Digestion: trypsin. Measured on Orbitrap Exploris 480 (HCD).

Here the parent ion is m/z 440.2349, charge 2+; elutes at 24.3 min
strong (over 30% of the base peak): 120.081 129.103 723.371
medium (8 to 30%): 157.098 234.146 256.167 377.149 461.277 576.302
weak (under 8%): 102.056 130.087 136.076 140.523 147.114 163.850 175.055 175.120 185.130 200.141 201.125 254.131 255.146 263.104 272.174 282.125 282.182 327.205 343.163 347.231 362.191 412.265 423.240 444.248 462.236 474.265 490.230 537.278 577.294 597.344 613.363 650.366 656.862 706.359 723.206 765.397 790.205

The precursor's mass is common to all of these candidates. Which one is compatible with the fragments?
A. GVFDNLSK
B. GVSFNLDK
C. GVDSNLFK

The answer is A.

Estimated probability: 99%
Peak assignments:
m/z 129.10: a2
m/z 723.37: y6
m/z 120.08: imm F
m/z 576.30: y5
m/z 157.10: b2
m/z 377.15: internal FDN
m/z 461.28: y4
m/z 234.15: y2
m/z 362.19: y6++
m/z 347.23: y3
m/z 263.10: internal FD
m/z 490.23: internal FDNL
m/z 343.16: internal DNL
m/z 130.09: y1-NH3
m/z 444.25: y4-NH3
m/z 147.11: y1
m/z 201.13: internal LS